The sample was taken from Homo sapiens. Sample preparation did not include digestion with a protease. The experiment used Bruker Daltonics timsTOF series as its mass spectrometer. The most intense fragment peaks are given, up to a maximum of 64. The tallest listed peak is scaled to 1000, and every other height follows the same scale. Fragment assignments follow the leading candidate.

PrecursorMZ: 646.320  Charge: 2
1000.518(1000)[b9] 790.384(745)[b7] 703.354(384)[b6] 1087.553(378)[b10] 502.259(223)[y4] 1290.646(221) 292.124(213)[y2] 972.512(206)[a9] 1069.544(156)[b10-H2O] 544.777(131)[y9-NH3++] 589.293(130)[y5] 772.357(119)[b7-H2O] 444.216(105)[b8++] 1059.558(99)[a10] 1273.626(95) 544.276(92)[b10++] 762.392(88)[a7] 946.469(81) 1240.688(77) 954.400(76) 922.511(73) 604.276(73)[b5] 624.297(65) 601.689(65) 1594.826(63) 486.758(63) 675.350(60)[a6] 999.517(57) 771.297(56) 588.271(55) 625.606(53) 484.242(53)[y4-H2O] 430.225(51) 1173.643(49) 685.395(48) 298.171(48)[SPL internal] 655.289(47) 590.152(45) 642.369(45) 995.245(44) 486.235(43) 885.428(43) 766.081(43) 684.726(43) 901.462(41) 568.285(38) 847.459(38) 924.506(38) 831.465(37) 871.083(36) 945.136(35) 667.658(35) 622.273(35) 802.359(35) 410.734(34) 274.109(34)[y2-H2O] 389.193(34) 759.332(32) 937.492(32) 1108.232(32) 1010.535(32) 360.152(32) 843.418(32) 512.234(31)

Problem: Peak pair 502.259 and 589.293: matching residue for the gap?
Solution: The observed gap, 87.034, agrees with the residue mass of serine (S), 87.032.

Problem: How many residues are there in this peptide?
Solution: The peptide is 11 residues long.

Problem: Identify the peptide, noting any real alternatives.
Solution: GENRFVSPLSW
Estimated probability: 99%

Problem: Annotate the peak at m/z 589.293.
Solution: For m/z 589.293, the assignment is y5: the last 5 residues (SPLSW), charge 1+.

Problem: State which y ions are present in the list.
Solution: y2, y4 and y5.

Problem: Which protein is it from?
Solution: Phospholipid-transporting ATPase ABCA1 (ABCA1, O95477), residues 1836 to 1846.

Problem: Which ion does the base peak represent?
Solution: m/z 1000.518 is identified as b9, representing the first 9 residues (GENRFVSPL), charge 1+.